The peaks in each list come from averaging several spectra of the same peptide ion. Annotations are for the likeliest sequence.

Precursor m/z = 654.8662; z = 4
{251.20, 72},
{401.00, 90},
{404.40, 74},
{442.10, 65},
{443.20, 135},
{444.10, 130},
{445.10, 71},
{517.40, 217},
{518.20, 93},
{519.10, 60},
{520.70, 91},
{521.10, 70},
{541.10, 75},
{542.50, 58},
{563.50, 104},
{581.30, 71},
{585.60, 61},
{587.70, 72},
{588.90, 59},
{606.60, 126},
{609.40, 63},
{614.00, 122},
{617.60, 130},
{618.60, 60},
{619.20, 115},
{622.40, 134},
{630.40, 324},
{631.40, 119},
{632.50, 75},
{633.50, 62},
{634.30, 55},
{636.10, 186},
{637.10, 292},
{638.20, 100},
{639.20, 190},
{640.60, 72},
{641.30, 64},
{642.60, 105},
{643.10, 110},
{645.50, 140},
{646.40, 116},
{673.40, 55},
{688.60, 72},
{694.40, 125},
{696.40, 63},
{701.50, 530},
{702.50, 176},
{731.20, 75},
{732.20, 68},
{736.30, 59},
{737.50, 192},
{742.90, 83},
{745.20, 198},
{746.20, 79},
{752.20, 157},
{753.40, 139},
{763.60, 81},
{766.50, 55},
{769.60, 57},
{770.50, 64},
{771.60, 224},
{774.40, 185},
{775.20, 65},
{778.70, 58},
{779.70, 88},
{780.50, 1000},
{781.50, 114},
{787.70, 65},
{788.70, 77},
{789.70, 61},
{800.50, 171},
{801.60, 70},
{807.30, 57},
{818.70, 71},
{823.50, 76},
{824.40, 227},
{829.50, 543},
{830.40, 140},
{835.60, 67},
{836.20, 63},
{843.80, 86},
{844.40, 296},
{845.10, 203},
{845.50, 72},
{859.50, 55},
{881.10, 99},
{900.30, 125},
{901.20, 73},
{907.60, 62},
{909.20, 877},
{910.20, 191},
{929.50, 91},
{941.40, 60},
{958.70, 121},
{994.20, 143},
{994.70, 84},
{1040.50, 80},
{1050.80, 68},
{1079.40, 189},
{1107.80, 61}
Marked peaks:
  251.20 a2+
  401.00 y7++
  404.40 y3+
  517.40 y4+
  606.60 b15+++
  614.00 y16+++
  630.40 y5+
  631.40 y5+ M+1
  694.40 y18+++
  701.50 y6+
  702.50 y6+ M+1
  745.20 b12++
  771.60 b13-H2O++
  780.50 b13++ or y20+++
  800.50 y7+
  801.60 y7+ M+1
  824.40 b21+++
  829.50 y21+++
  844.40 b14++
  909.20 b15++
  929.50 y8+
  958.70 b16++
  994.20 b17++
  1050.80 b18++
Call: MFEELKNRLDVLAQEVALLKEK
Match confidence: 99%
Mods: none; Backbone bonds with an ion: 11 of 21

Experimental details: The sample material stems from Rattus norvegicus. Fragmentation was done with CID. Fragment tolerance: 0.5 m/z.